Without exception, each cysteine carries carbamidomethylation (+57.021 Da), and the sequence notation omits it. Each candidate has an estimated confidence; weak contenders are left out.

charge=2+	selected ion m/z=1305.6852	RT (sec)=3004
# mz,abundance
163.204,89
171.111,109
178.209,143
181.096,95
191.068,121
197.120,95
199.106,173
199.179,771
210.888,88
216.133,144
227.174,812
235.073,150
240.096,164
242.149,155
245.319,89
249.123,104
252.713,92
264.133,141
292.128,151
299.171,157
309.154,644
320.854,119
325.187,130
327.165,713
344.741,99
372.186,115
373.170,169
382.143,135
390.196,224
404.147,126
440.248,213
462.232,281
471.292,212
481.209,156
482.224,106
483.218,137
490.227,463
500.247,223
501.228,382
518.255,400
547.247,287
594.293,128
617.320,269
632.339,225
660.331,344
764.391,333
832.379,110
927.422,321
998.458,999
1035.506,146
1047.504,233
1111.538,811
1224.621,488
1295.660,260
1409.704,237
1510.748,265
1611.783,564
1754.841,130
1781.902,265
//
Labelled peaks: y3 +QDK (390.196), y4 +Q (518.255), y5 +V (617.320), y6 +F (764.391), y7 +M(diox) (927.422), y8 +A (998.458), y9 +I (1111.538), y10 +I (1224.621), y11 +A (1295.660), y12 +N (1409.704), y13 +T (1510.748), y14 +T (1611.783), y16 +GI (1781.902), b2 +LI (227.174), y3-H2O (372.186), y3-NH3 (373.170), y4-H2O (500.247), y4-NH3 (501.228), a2 (199.179), internal GI (171.111), internal PT-H2O (181.096), internal PT (199.106), internal AM(diox) (235.073), internal QY-CO (264.133), internal QY (292.128), internal NAI (299.171), internal PTQ-H2O (309.154), internal PTQ (327.165), internal AM(diox)F (382.143), internal IPTQ (440.248), internal QYGI (462.232), internal AM(diox)FV (481.209), internal PTQY (490.227), internal PTQYG (547.247), internal PTQYGI (660.331)
Top candidate: LIIPTQYGITTNAIIAM(diox)FVQQDK (fairly confident, 90%)
PTMs: dioxidation on M17
Formula: C118H192N28O36S
Monoisotopic mass: 2609.3775 Da
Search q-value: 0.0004
From protein: WG repeat-containing protein (Fjoh_1108, A5FKY2)

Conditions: The origin of the sample is Flavobacterium johnsoniae UW101. The sample: strain: UW101; material: soluble fraction; extract: SDS-PAGE gel bands, trypsin digest. The protein sample was treated with trypsin for digestion. Recorded on Orbitrap Fusion Lumos.